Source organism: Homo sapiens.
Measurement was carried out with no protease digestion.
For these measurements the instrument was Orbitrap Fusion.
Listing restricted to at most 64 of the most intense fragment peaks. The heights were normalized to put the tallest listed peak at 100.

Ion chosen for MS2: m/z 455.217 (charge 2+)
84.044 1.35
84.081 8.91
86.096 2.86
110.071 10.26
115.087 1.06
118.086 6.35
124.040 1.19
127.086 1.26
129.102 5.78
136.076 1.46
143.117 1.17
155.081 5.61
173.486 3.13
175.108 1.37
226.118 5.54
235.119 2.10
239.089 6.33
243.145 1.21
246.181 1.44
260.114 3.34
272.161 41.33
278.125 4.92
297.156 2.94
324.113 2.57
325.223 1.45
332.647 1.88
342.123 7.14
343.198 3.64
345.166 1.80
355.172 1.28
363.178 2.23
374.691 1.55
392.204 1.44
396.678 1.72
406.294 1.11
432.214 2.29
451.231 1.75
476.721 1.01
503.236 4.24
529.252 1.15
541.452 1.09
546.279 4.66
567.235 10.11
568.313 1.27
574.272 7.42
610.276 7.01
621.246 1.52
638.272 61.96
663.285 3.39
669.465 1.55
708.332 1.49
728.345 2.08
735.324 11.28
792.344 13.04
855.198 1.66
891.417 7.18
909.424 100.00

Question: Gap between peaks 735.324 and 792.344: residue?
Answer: With a residue mass of 57.021, glycine (G) matches the gap of 57.020.

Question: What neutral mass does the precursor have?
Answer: Neutral mass: 908.419 Da; formula: (m/z − 1.00728) × 2.

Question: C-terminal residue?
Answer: Residue: valine (V).

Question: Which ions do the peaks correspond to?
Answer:
118.086  y1+ +V
175.108  y2+ +G
272.161  y3+ +P
343.198  y4+ +A
568.313  y6+ +PQ
342.123  b3+ +GM(ox)H
567.235  b5+ +PQ
638.272  b6+ +A
735.324  b7+ +P
792.344  b8+ +G
396.678  b8++
278.125  b3-CH4SO+
324.113  b3-H2O+
503.236  b5-CH4SO+
574.272  b6-CH4SO+
621.246  b6-NH3+
728.345  b8-CH4SO+
610.276  a6+
909.424  p+
127.086  internal-PG-CO
155.081  internal-PG
226.118  internal-PQ
235.119  internal-HP
297.156  internal-PQA
363.178  internal-HPQ
451.231  internal-PQAPG
84.044  Q-NH3 immonium
110.071  H immonium

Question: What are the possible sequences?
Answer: GM(ox)HPQAPGV
Estimated confidence: 0.99
Next best: none in contention